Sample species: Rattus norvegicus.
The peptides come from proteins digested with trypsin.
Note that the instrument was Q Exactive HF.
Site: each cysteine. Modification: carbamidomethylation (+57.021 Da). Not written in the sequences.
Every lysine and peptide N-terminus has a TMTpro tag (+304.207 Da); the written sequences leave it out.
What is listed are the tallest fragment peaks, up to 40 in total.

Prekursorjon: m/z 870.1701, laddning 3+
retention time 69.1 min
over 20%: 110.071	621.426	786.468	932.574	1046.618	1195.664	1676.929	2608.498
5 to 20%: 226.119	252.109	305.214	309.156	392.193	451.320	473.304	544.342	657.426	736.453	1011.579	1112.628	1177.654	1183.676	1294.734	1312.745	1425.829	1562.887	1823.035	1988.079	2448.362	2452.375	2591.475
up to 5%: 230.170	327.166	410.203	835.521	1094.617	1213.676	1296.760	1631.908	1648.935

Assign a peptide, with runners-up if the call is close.
#1 PAALEPQTTVIHNPVDGIK, 0.99

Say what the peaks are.
110.071  imm. H
226.119  int PQ
252.109  int HN
305.214  whole tag
309.156  int PQT-H2O
327.166  int PQT
451.320  y1
473.304  b2
544.342  b3
621.426  y3
657.426  b4
736.453  y4
786.468  b5
835.521  y5
932.574  y6
1011.579  b7
1046.618  y7
1094.617  b8-H2O
1112.628  b8
1183.676  y8
1195.664  b9-H2O
1213.676  b9
1294.734  b10-H2O
1296.760  y9
1312.745  b10
1425.829  b11
1562.887  b12
1648.935  a13
1676.929  b13
1823.035  y14
1988.079  b16
2608.498  precursor